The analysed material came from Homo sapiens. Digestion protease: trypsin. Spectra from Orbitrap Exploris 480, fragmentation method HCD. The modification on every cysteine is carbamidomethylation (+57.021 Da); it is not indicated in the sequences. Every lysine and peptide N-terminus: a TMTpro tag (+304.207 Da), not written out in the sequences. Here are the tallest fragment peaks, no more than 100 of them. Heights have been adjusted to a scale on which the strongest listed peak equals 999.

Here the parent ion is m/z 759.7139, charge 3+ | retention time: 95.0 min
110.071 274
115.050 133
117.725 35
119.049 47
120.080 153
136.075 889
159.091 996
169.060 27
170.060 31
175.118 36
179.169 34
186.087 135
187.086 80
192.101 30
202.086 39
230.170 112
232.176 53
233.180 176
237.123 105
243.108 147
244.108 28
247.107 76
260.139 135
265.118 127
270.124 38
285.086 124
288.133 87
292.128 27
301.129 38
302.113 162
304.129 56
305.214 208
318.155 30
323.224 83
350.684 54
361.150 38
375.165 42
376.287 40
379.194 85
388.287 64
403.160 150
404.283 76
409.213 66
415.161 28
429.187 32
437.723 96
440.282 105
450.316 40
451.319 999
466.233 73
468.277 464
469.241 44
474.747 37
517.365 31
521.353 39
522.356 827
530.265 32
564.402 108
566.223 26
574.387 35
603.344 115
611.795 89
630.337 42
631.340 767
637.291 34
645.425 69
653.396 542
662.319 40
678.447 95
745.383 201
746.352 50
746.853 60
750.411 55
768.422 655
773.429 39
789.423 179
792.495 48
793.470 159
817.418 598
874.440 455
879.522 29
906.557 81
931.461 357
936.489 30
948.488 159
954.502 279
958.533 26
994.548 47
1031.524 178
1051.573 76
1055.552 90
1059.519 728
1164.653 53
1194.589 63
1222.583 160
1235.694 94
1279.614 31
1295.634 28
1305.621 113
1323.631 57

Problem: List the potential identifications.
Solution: YYWGGQYTWDMAK, probability 99%

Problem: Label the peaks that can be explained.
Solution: 451.319 = y1, 159.091 = W immonium, 136.075 = Y immonium, 522.356 = y2, 631.340 = b2, 1059.519 = b6, 768.422 = y4, 817.418 = b3, 653.396 = y3, 468.277 = b1, 874.440 = b4, 931.461 = b5, 954.502 = y5, 305.214 = cleaved tag, 789.423 = a3, 1031.524 = a6, 302.113 = internal-WD, 1222.583 = b7, 403.160 = internal-TWD, 243.108 = internal-GGQ, 186.087 = internal-GQ, 260.139 = internal-TW-CO, 115.050 = internal-GG, 265.118 = internal-YT, 603.344 = a2, 1305.621 = b8-H2O, 237.123 = internal-YT-CO, 440.282 = a1, 1055.552 = y6, 288.133 = internal-TW, 247.107 = internal-YT-H2O, 1194.589 = a7, 1323.631 = b8, 750.411 = y4-H2O, 469.241 = y5-NH3++, 270.124 = internal-TW-H2O, 301.129 = internal-WGG, 429.187 = internal-WGGQ, 936.489 = y5-H2O, 1295.634 = a8, 244.108 = internal-WG, 292.128 = internal-QY, 566.223 = internal-YTWD

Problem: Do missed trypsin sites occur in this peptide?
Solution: It has none.

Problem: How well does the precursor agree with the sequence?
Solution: Theoretical m/z 759.7147; mass error -1.0 ppm.

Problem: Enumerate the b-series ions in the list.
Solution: b1, b2, b3, b4, b5, b6, b7 and b8.

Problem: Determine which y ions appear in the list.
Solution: y1, y2, y3, y4, y5 and y6.